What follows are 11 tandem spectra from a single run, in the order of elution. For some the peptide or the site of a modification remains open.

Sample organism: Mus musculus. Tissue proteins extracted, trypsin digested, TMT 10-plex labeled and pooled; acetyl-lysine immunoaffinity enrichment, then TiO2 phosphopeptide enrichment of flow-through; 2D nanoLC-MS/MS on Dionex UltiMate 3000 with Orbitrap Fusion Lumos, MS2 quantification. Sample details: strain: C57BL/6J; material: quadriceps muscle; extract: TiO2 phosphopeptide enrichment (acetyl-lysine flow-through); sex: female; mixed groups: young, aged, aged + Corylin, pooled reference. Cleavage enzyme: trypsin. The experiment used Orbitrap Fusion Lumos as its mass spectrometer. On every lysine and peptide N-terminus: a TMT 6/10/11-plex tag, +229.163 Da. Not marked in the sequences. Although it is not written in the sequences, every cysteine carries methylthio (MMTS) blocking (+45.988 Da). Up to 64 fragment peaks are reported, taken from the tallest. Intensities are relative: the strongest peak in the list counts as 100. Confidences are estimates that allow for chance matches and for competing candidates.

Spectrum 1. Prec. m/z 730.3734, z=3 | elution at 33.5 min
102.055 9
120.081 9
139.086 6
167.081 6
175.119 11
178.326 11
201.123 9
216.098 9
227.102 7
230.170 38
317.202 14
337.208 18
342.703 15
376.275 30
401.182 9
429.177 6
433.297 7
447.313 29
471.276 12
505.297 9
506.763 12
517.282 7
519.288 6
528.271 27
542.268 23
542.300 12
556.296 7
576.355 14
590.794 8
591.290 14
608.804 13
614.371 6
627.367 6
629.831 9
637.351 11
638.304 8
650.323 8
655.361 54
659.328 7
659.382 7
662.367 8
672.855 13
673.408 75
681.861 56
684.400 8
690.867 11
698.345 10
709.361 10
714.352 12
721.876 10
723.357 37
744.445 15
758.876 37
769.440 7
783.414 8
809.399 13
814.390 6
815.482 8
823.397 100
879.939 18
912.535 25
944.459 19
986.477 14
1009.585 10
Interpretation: SPGPSPYS[+79.9663]PPPAAPEAK as its M+1 isotope (prob. 70%); or SPGPSPY[+79.9663]SPPPAAPEAK as its M+1 isotope (prob. 25%)
Protein: Proline-rich protein 33 (Prr33, Q8C494); Taxon: Mus musculus
Peak labels, taking the likeliest candidate:
673.408	y(4)
655.361	b(5)
230.170	tag ion
376.275	y(1)
447.313	y(2)
912.535	y(7)
337.208	y(4)(2+)
744.445	y(5)
576.355	y(3)
317.202	b(1)
471.276	b(3)
637.351	b(5)-18
1009.585	y(8)
505.297	y(8)(2+)
102.055	imm(E)
815.482	y(6)
627.367	a(5)

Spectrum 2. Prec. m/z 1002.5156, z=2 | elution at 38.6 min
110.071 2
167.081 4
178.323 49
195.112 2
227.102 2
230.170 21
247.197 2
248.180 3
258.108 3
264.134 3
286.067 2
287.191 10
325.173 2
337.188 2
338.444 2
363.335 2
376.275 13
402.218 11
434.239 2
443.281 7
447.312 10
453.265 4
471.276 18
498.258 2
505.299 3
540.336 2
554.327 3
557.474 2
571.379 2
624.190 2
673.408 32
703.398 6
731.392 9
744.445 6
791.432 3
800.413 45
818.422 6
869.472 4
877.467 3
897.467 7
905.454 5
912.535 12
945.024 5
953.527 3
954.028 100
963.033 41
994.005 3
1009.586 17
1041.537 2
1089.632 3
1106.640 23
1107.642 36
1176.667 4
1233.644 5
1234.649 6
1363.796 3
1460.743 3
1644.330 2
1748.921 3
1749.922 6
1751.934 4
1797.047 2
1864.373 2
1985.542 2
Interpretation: GPSPYS[+79.9663]PPPAAPEAK (prob. 99%)
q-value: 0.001; Protein: Proline-rich protein 33 (Prr33, Q8C494); Taxon: Mus musculus; Peptide ends: one end was not made by the enzyme
Peak labels:
800.413	b(6)-98
673.408	y(4)
1106.640	y(9)
230.170	tag ion
471.276	b(3)
1009.586	y(8)
376.275	y(1)
912.535	y(7)
287.191	b(1)
447.312	y(2)
731.392	b(5)
897.467	b(7)-98
443.281	a(3)
703.398	a(5)
744.445	y(5)
1234.649	b(11)-98+i
1233.644	b(11)-98
453.265	b(3)-18
953.527	p-98(2+)
994.005	p-17(2+)
505.299	y(8)(2+)
337.188	int. PPAA
434.239	int. PPPAA

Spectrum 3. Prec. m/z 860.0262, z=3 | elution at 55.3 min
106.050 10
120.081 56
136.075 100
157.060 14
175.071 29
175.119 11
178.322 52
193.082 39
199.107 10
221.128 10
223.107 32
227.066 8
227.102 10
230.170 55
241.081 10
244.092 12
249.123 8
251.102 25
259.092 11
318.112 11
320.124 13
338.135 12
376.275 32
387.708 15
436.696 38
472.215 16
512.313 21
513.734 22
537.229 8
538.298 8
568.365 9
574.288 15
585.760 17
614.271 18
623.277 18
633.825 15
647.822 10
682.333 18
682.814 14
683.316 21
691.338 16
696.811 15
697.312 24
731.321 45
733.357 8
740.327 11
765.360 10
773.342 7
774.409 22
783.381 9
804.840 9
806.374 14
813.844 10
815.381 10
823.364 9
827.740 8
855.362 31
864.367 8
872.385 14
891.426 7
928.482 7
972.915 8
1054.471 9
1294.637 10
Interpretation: RGS[+79.9663]FDATGSGFSM[+15.9949]TFSSSSYSS (prob. 90%)
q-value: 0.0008; Protein: Plectin (Plec, Q9QXS1); Taxon: Mus musculus; Peptide ends: one end was not made by the enzyme
Peak labels:
136.075	imm(Y)
120.081	imm(F)
230.170	tag ion
731.321	b(12)-18(2+)
193.082	y(2)
436.696	b(5)(2+)
223.107	int. SY-28
855.362	b(5)-17
175.071	y(2)-18
251.102	int. SY
697.312	b(11)(2+)+i
774.409	b(5)-98
513.734	b(7)-18(2+)
512.313	b(3)-98
614.271	b(10)-18(2+)
623.277	b(10)(2+)
585.760	b(9)-18(2+)
472.215	b(6)(2+)
691.338	b(12)-98(2+)
574.288	b(10)-98(2+)
696.811	b(11)(2+)
387.708	b(5)-98(2+)
872.385	b(5)
338.135	y(3)-18
740.327	b(12)(2+)
815.381	b(14)-98(2+)
106.050	y(1)
221.128	int. TF-28
813.844	b(13)(2+)
647.822	b(11)-98(2+)
1294.637	b(11)-98
804.840	b(13)-18(2+)
864.367	b(14)(2+)
249.123	int. TF

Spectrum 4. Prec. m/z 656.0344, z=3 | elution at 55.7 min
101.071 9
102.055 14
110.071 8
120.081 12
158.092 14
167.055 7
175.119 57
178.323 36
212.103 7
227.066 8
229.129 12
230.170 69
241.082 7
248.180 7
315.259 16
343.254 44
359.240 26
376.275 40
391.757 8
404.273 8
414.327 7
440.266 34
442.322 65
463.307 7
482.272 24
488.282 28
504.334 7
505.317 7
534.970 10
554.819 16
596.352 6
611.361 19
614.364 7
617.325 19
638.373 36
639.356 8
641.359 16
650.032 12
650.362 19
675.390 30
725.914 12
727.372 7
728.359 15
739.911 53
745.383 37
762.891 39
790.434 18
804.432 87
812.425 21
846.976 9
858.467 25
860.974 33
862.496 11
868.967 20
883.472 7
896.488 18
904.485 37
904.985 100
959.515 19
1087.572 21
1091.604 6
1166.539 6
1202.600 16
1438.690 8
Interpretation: LVPS[-18.0106]RDQTLQEELAR (prob. 80%); or LVPSRD[-18.0106]QTLQEELAR (prob. 10%)
Protein: Alpha-actinin-3 (Actn3, O88990); Taxon: Mus musculus
Peak labels, taking the likeliest candidate:
804.432	b(12)(2+)
230.170	tag ion
442.322	b(2)
175.119	y(1)
739.911	b(11)(2+)
343.254	b(1)
762.891	y(13)(2+)
745.383	y(6)
440.266	b(6)(2+)
860.974	b(13)(2+)
675.390	b(10)(2+)
488.282	y(4)
359.240	y(3)
858.467	y(7)
812.425	y(14)(2+)
1087.572	y(9)
611.361	b(9)(2+)
617.325	y(5)
959.515	y(8)
650.362	p-17(3+)
896.488	b(14)(2+)
315.259	a(1)
1202.600	y(10)
554.819	b(8)(2+)
728.359	y(6)-17
102.055	imm(E)
158.092	y(1)-17
229.129	y(2)-17
650.032	p-18(3+)
862.496	b(6)-17
101.071	imm(Q)
414.327	a(2)
727.372	y(6)-18
1091.604	b(8)-17

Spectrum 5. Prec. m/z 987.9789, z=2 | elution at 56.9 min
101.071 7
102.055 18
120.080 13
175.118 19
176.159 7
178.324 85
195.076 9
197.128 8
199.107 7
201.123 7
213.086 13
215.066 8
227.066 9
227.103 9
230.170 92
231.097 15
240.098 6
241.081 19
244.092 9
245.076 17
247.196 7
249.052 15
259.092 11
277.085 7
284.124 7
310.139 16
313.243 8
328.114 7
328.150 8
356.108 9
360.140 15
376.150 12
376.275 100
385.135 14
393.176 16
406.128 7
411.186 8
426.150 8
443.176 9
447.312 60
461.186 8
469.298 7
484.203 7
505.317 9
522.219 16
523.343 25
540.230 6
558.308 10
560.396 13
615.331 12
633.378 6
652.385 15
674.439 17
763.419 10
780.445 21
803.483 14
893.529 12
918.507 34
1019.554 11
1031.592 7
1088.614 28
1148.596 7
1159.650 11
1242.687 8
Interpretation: T[+79.9663]EEM[+15.9949]AGLDENIAK (prob. 99%)
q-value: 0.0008; Peptide ends: one end was not made by the enzyme
Peak labels:
376.275	y(1)
230.170	tag ion
447.312	y(2)
918.507	y(6)
1088.614	y(8)
102.055	imm(E)
674.439	y(4)
522.219	b(2)-18
803.483	y(5)
560.396	y(3)
1159.650	y(9)
411.186	b(1)
1242.687	y(10)-64
406.128	int. EEM[+15.9949]
1031.592	y(7)
540.230	b(2)

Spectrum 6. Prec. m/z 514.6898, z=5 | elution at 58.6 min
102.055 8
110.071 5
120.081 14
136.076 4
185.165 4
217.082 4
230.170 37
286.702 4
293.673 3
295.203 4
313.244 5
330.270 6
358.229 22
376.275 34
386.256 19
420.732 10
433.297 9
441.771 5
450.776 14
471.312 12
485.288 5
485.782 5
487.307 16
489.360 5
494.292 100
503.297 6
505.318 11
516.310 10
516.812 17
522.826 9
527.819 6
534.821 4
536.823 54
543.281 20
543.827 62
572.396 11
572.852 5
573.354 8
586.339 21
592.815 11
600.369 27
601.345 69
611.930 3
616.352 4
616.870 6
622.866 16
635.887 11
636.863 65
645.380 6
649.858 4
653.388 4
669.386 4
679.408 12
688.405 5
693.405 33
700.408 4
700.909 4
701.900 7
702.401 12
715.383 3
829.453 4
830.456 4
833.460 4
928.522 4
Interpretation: QLDEKEALVS[+79.9663]Q[+0.9840]LSRGK (prob. 90%)
Protein: Myosin-2 (Myh2, G3UW82); Taxon: Mus musculus
Peak labels:
494.292	y(7)-98(2+)
601.345	b(6)(2+)
636.863	b(7)(2+)
543.827	y(8)-98(2+)
536.823	b(5)(2+)
230.170	tag ion
376.275	y(1)
693.405	b(8)(2+)
600.369	y(9)-98(2+)
358.229	b(1)
586.339	b(3)
543.281	y(7)(2+)
386.256	y(5)-18(2+)
487.307	int. EK
450.776	y(6)-18(2+)
471.312	b(2)
592.815	y(8)(2+)
635.887	y(10)-98(2+)
433.297	y(2)
102.055	imm(E)
527.819	b(5)-18(2+)
295.203	y(3)(2+)
700.909	y(11)-98(2+)+i
700.408	y(11)-98(2+)
616.352	int. EKE
715.383	b(4)

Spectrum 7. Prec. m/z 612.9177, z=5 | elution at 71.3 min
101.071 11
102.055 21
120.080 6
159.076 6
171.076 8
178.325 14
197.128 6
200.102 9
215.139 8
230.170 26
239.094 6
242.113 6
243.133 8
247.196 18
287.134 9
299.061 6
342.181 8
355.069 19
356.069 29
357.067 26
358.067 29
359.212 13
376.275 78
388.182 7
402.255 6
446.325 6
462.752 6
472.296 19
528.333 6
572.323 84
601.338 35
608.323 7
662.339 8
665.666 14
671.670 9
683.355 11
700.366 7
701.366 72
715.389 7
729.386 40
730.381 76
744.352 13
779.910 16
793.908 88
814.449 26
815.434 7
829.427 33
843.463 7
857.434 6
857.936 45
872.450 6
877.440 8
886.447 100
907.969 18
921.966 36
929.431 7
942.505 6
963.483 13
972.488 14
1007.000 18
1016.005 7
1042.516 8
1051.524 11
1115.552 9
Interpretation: unknown

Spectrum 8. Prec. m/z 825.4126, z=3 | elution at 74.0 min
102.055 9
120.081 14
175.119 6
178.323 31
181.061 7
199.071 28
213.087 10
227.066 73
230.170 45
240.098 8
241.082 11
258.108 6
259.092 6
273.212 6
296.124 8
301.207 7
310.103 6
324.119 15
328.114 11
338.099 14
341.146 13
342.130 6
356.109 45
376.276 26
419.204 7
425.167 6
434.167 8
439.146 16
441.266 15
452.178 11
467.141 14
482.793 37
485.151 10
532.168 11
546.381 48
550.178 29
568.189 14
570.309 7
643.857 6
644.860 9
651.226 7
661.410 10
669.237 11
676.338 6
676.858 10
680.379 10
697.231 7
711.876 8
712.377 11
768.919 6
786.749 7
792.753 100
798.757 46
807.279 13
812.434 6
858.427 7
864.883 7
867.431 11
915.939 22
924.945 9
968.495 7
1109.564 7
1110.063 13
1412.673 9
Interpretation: AGT[+79.9663]Q[+0.9840]IENIEEDFRDGLK (prob. 70%); or another sequence or form (prob. 30%)
Peak labels:
792.753	p-98(3+)
546.381	y(3)
230.170	tag ion
482.793	y(6)(2+)
376.276	y(1)
915.939	b(14)-98(2+)
441.266	b(3)-98
120.081	imm(F)
661.410	y(4)
1412.673	b(11)-98
102.055	imm(E)
968.495	y(14)(2+)
570.309	b(4)-98
301.207	b(1)
419.204	int. DFR
858.427	b(13)-98(2+)
812.434	b(6)-98
273.212	a(1)

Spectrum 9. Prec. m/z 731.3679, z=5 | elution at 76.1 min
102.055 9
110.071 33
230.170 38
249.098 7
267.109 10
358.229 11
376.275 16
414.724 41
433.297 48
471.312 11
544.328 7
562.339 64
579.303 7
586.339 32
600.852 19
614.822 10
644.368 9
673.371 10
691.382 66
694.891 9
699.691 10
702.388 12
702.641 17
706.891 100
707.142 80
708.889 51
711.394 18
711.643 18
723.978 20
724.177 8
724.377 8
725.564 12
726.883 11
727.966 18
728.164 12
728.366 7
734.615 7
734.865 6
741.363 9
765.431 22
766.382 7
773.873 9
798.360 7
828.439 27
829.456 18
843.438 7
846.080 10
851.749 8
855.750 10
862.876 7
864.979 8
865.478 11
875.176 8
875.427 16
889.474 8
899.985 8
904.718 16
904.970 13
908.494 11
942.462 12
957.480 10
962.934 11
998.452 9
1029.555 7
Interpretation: QIDQEKSELQASLEEAEASLEHEEGK + a calcium ion in place of two protons (+37.947 Da) (site open) (prob. 90%)
Protein: Myosin-4 (Myh4, Q5SX39); Taxon: Mus musculus
Peak labels:
691.382	y(4)
562.339	y(3)
708.889	b(8)(2+)
433.297	y(2)
414.724	y(5)(2+)
230.170	tag ion
110.071	imm(H)
586.339	b(3)
828.439	y(5)
765.431	b(9)(2+)
600.852	b(6)(2+)
829.456	b(10)(2+)
727.966	p-17(5+)
376.275	y(1)
728.164	p-17(5+)+i
358.229	b(1)
908.494	b(12)(2+)
962.934	y(15)(2+)
471.312	b(2)
865.478	b(11)(2+)+i
614.822	y(9)(2+)
673.371	y(4)-18
267.109	int. EH
957.480	y(6)
998.452	y(16)(2+)
644.368	b(7)(2+)
102.055	imm(E)
864.979	b(11)(2+)
899.985	b(12)-17(2+)
579.303	y(8)(2+)
1029.555	b(14)(2+)
843.438	b(5)
728.366	p-17(5+)+2i
544.328	y(3)-18
862.876	y(13)(2+)
249.098	int. EH-18
798.360	y(12)(2+)

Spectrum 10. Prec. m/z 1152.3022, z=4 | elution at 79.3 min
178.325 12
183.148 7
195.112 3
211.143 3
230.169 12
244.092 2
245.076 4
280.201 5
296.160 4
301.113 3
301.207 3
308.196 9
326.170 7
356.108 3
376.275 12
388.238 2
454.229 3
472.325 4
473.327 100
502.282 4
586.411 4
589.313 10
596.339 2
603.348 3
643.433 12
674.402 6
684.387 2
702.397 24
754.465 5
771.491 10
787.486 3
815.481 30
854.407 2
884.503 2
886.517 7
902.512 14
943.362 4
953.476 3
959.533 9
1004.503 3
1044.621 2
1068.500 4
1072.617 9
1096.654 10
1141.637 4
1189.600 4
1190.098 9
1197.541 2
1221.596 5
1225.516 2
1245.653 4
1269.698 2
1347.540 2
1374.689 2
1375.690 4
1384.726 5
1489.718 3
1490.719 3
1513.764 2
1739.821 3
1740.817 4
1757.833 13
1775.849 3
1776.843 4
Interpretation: ASNSLISGLS[+79.9663]QDEEDPPLPPTPM[+15.9949]NSLVDECPLDQGLPK as its M+2 isotope (prob. 85%); or another sequence or form (prob. 15%)
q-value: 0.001; Protein: Exopolyphosphatase PRUNE1 (Prune1, Q8BIW1); Taxon: Mus musculus
Peak labels:
473.327	y(2)
815.481	b(6)
702.397	b(5)
902.512	b(7)
1757.833	b(15)-98
230.169	tag ion
376.275	y(1)
643.433	y(4)
1096.654	y(8)
589.313	b(4)
771.491	y(5)
1190.098	y(20)-64(2+)+i
308.196	int. PPL
1072.617	b(9)
959.533	b(8)
183.148	int. PL-28
326.170	int. PLD
886.517	y(6)
674.402	a(5)
754.465	y(5)-17
1221.596	y(20)(2+)
1384.726	b(12)-98
296.160	int. PPT
586.411	y(3)
1189.600	y(20)-64(2+)
245.076	int. DE
1375.690	y(10)+i
1141.637	b(10)-98
502.282	b(3)
1245.653	y(9)
603.348	int. PPLPPT
301.207	b(1)
1490.719	y(11)+i
787.486	a(6)
301.113	int. DQG
195.112	int. PP
211.143	int. PL
1489.718	y(11)
454.229	int. PLDQ
1513.764	b(13)-98
1044.621	a(9)
1269.698	b(11)-98
884.503	b(7)-18
684.387	b(5)-18
244.092	int. QD
388.238	b(2)
1374.689	y(10)

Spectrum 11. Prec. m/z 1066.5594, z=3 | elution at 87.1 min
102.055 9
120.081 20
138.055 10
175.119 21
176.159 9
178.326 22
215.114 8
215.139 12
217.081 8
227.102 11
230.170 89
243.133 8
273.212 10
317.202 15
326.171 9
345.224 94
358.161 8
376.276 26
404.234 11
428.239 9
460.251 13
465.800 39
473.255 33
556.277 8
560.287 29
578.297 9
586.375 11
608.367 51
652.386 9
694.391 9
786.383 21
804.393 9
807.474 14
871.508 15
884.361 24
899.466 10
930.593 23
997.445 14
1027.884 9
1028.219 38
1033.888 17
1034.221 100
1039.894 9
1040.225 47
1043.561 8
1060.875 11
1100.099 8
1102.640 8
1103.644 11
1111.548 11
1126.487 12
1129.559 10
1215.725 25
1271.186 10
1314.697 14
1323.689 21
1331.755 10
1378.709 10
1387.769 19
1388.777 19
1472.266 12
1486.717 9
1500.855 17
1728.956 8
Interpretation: SSSS[+79.9663]PELQTLQDILGDLGDKIDIGR as its M+2 isotope (prob. 45%); or SSS[+79.9663]SPELQTLQDILGDLGDKIDIGR as its M+2 isotope (prob. 25%); or SSS[+79.9663]SPELQ[+0.9840]TLQDILGDLGDKIDIGR as its M+1 isotope (prob. 25%)
Protein: Tuberin (Tsc2, Q61037); Taxon: Mus musculus
Peak labels, taking the likeliest candidate:
345.224	y(3)
230.170	tag ion
608.367	y(9)(2+)
465.800	y(6)(2+)
473.255	b(3)-18
560.287	b(4)-98
1215.725	y(9)
884.361	b(6)
930.593	y(6)
175.119	y(1)
786.383	b(6)-98
1388.777	y(11)+i
1387.769	y(11)
1500.855	y(12)
317.202	b(1)
807.474	y(13)(2+)
997.445	b(7)
460.251	y(4)
215.139	int. TL
404.234	b(2)
227.102	int. PE
586.375	int. DKI
1103.644	y(8)+i
899.466	b(7)-98
102.055	imm(E)
694.391	y(11)(2+)
243.133	int. EL
1728.956	y(14)
215.114	y(2)-17
1102.640	y(8)